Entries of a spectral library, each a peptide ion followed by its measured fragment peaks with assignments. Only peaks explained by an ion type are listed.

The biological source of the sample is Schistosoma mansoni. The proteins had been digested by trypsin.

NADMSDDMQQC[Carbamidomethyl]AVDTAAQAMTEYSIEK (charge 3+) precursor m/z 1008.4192
MZ 244.129 int 117 ann internal TAA
MZ 258.145 int 110 ann y2-H2O
MZ 271.139 int 108 ann internal AAQ
MZ 276.155 int 215 ann y2
MZ 301.115 int 318 ann b3
MZ 362.136 int 116 ann internal MTE
MZ 389.240 int 151 ann y3
MZ 432.155 int 107 ann b4
MZ 476.272 int 282 ann y4
MZ 639.334 int 364 ann y5
MZ 768.373 int 122 ann y6
MZ 869.425 int 341 ann y7
MZ 1000.464 int 999 ann y8
MZ 1071.500 int 989 ann y9
MZ 1136.396 int 107 ann b10
MZ 1182.538 int 442 ann y10-NH3
MZ 1199.565 int 310 ann y10
MZ 1270.601 int 802 ann y11
MZ 1341.624 int 151 ann y12
Confidence in the match: 0.99

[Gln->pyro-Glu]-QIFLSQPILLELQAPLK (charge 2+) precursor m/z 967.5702
MZ 147.113 int 209 ann y1
MZ 173.127 int 45 ann internal LS-CO
MZ 183.112 int 41 ann internal LS-H2O
MZ 183.149 int 170 ann internal PI-CO
MZ 201.123 int 99 ann internal LS
MZ 211.143 int 230 ann internal PI
MZ 216.098 int 68 ann internal SQ
MZ 233.164 int 79 ann internal IF-CO
MZ 242.150 int 44 ann internal LQ
MZ 243.133 int 203 ann internal LE
MZ 261.158 int 102 ann internal IF
MZ 282.178 int 40 ann internal APL
MZ 324.228 int 251 ann internal PIL
MZ 344.197 int 62 ann a3
MZ 356.219 int 114 ann internal LLE
MZ 357.249 int 409 ann y3
MZ 371.192 int 38 ann internal ELQ
MZ 372.191 int 748 ann b3
MZ 428.286 int 205 ann y4
MZ 457.281 int 91 ann a4
MZ 485.275 int 147 ann b4
MZ 556.349 int 79 ann y5
MZ 566.353 int 192 ann internal PILLE
MZ 669.422 int 118 ann y6
MZ 679.437 int 106 ann internal PILLEL
MZ 798.469 int 88 ann y7
MZ 911.553 int 299 ann y8
MZ 1234.771 int 999 ann y11
Confidence in the match: 0.99